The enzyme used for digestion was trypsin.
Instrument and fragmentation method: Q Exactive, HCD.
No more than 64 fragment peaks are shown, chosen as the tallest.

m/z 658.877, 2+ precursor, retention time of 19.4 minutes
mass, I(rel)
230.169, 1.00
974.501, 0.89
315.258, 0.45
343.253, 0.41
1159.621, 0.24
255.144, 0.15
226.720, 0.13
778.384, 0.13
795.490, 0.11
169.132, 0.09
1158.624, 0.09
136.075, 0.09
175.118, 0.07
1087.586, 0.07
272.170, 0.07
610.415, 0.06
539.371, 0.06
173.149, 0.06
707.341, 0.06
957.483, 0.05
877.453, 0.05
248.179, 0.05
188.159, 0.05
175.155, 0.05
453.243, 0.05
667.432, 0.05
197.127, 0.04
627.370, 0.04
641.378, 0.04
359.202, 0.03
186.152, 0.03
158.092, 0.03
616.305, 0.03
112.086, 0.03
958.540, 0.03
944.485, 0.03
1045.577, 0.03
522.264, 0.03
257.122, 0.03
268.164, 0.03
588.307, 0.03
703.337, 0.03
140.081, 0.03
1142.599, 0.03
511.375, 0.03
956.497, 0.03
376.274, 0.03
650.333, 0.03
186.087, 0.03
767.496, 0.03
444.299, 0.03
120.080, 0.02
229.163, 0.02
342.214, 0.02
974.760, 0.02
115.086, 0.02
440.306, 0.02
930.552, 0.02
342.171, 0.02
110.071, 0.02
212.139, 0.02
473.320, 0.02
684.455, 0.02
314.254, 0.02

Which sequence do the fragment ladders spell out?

Precursor m/z 658.877, charge 2+, neutral mass 1315.739 Da.

y series, read from the C-terminus, beginning at water plus a proton (19.018):
y1 175.118: +156.100 = R
y2 272.170: +97.052 = P
y3 359.202: +87.032 = S
y4 522.264: +163.062 = Y
y5 650.333: +128.069 = Q
y6 707.341: +57.008 = G
y7 778.384: +71.043 = A
y8 877.453: +99.069 = V
y9 974.501: +97.048 = P
What remains between the final y ion and the whole peptide (MH+)? 342.25 = L/I with the terminal +229.16

b ions read from the N-terminal end; the starting point is a proton (1.007):
b1 343.253: +342.246 = L/I with the terminal +229.16
b2 440.306: +97.053 = P
b3 539.371: +99.065 = V
b4 610.415: +71.044 = A
b5 667.432: +57.017 = G
b6 795.490: +128.058 = Q
b7 958.540: +163.050 = Y
b8 1045.577: +87.037 = S
Last b ion to MH+ minus water: 253.16 = perhaps P + R (order unknown)

The spectrum is assigned to (tmt)-LPVAGQYSPR, calculated mass 1315.745 Da. Caveat: nothing in these steps tells L from I.

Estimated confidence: very high, 99%
Peak assignments: y1 = 175.118 | y2 = 272.170 | y3 = 359.202 | y4 = 522.264 | y5 = 650.333 | y6 = 707.341 | y7 = 778.384 | y8 = 877.453 | y9 = 974.501 | b1 = 343.253 | b2 = 440.306 | b3 = 539.371 | b4 = 610.415 | b5 = 667.432 | b6 = 795.490 | b7 = 958.540 | b8 = 1045.577 | y1-NH3 = 158.092 | y2-NH3 = 255.144 | y3-NH3 = 342.171 | y9-H2O = 956.497 | y9-NH3 = 957.483 | a1 = 315.258 | a3 = 511.375 | a6 = 767.496 | a7 = 930.552 | int. PV-CO = 169.132 | int. GQ = 186.087 | int. PV = 197.127 | int. AGQ = 257.122 | int. PVA = 268.164 | int. PVAGQ = 453.243 | int. PVAGQY = 616.305 | immonium R-NH3 = 112.086 | immonium Y = 136.075 | intact tag = 230.169